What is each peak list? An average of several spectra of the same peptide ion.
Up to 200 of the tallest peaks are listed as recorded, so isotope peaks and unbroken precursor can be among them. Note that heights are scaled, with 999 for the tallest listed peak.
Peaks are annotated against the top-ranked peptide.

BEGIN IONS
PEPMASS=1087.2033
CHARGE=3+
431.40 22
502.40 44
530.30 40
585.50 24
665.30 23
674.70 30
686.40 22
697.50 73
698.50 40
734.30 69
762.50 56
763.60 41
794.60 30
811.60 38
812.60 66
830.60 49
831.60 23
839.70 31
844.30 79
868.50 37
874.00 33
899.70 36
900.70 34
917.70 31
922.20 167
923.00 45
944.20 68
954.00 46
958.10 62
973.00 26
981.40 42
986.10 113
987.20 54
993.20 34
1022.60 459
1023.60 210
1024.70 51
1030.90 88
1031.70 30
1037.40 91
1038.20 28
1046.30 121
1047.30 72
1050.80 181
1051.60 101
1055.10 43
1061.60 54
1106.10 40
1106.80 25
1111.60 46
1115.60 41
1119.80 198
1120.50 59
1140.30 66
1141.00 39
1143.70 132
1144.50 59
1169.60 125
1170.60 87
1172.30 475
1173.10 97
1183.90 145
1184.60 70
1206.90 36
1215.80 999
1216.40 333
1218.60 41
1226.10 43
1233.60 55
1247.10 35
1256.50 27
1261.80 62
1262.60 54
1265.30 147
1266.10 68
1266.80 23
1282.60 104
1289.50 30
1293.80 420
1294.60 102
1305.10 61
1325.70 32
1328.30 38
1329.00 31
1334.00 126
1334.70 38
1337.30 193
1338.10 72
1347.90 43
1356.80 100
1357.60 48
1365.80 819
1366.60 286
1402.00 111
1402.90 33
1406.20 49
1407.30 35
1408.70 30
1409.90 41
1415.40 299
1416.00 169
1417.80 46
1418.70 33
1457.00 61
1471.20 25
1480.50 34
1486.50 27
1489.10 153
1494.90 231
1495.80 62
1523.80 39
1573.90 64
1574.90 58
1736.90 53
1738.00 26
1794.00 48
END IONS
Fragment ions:
mz,ion
431.40,b4
530.30,b5
697.50,y6
698.50,y6 M+1
811.60,y7
830.60,b9
831.60,b9 M+1
868.50,y8
922.20,y17²⁺
986.10,y19²⁺
1022.60,y10
1023.60,y10 M+1
1030.90,y31³⁺
1046.30,b22²⁺
1050.80,y20²⁺
1119.80,b23²⁺
1143.70,y22²⁺
1169.60,y11
1170.60,y11 M+1
1172.30,y23²⁺
1215.80,y24²⁺
1265.30,y25²⁺
1282.60,y12
1293.80,y26²⁺
1337.30,y27²⁺
1356.80,y28-H2O²⁺
1365.80,y28²⁺
1402.00,b30²⁺
1415.40,y29²⁺
1417.80,b16
1418.70,b16 M+1
1489.10,y30²⁺
1494.90,b31²⁺
1523.80,y15
1573.90,b17
1574.90,b17 M+1
1736.90,b18
1738.00,b18 M+1
1794.00,b19
Candidate: GILFVGSGVSGGEEGARYGPSLM(ox)PGGNPAAWPR
Confidence: high
Explained intensity: 60%
Bond coverage: 24 of 32
Source protein: 6-phosphogluconate dehydrogenase, decarboxylating (SPBC660.16, P78812)
Location: 123-155
Species: Schizosaccharomyces pombe

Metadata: The biological material was derived from Schizosaccharomyces pombe. Note that fragmentation was by CID. Fragments were measured at unit resolution, so match them within 0.5 m/z.